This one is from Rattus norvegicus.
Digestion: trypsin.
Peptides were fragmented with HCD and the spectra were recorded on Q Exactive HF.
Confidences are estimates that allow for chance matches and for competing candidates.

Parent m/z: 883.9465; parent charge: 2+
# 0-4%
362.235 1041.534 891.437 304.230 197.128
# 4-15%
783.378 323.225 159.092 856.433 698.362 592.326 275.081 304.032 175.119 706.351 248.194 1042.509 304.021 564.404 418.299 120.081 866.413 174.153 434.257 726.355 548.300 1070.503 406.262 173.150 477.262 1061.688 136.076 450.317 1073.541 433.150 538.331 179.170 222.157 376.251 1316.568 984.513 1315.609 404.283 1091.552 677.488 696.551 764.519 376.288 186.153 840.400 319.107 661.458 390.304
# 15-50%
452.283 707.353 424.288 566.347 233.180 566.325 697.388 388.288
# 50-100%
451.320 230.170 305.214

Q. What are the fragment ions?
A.
imm(F)	120.08
imm(W)	159.09
cleaved tag	305.21
C(cam)GT internal	319.11
a(1)	424.29
WMD internal	433.15
y(1)	451.32
b(1)	452.28
a(2)	538.33
b(2)	566.33
y(2)	566.35
y(3)	697.39
a(3)	698.36
b(3)	726.36
b(4)	783.38
b(5)-H2O	866.41
y(5)	984.51
y(6)	1041.53
a(6)	1042.51
b(6)	1070.50
y(8)	1315.61
b(8)	1316.57

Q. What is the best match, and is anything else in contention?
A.
1. (tmtpro)-FNC(cam)GTWMDK(tmtpro) (99%)

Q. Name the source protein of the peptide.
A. Glycogen debranching enzyme (Agl, A6HVA9), residues 1254 to 1262.

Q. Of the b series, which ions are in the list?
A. b1, b2, b3, b4, b6 and b8.

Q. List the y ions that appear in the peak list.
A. y1, y2, y3, y5, y6 and y8.

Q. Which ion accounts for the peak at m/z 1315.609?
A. m/z 1315.609 is y(8): the last 8 residues (NCGTWMDK), charge 1+.